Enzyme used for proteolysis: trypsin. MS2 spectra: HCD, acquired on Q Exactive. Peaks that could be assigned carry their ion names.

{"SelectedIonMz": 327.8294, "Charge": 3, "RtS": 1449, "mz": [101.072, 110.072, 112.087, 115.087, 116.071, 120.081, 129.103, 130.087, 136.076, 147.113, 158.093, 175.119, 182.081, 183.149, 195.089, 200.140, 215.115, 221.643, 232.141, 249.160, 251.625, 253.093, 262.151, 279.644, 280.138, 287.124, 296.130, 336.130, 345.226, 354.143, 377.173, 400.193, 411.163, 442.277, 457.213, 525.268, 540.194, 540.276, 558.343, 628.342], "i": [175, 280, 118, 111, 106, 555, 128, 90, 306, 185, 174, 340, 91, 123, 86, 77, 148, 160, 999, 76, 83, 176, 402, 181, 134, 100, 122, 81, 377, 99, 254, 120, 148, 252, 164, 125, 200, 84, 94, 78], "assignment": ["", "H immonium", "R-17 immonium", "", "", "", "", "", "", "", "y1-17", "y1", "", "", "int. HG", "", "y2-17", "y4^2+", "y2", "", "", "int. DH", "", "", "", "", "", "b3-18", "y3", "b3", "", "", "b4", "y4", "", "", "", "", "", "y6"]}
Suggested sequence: TDHGEPIGR, very high
Calculated monoisotopic mass: 980.4676 Da; Cleavages seen: 6 of 8; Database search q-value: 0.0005; Taxon: Gallus gallus; Measured neutral mass: 980.466 Da; Residues the ladder does not order: T1-H3